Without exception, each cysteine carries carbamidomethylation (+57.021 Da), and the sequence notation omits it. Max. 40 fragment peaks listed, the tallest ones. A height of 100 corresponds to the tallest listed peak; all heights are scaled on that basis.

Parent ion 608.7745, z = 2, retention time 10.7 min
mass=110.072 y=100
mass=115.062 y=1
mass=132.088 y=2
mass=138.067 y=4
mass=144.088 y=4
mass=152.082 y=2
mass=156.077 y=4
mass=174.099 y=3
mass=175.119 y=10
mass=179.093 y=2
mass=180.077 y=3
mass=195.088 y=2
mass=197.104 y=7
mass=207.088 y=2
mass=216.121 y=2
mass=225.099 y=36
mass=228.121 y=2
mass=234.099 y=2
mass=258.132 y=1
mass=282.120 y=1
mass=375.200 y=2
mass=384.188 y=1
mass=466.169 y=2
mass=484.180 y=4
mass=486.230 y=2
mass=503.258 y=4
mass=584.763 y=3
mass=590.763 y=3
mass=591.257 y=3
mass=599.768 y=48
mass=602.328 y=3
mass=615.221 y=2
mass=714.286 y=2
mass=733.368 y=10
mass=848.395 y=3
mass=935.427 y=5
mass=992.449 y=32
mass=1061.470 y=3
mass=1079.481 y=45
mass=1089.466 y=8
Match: HSGSDMVQAER, very strong, 99%
Modifications: none; Monoisotopic mass: 1215.5302 Da; Error: +3.5 ppm; Bond coverage: 9 of 10; Measured neutral mass: 1215.534 Da; Stretches of unproven order: A9-E10
Peak annotations: 110.072 = Imm-H, 175.119 = y1, 197.104 = a2, 207.088 = b2-18, 225.099 = b2, 282.120 = b3, 375.200 = y3, 466.169 = b5-18, 484.180 = b5, 486.230 = y4-17, 503.258 = y4, 599.768 = parent-18^2+, 602.328 = y5, 615.221 = b6, 714.286 = b7, 733.368 = y6, 848.395 = y7, 935.427 = y8, 992.449 = y9, 1061.470 = y10-18, 1079.481 = y10

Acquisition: The analysed material came from Homo sapiens. Recorded for this sample: material: blood plasma. Spectra were acquired by HCD fragmentation.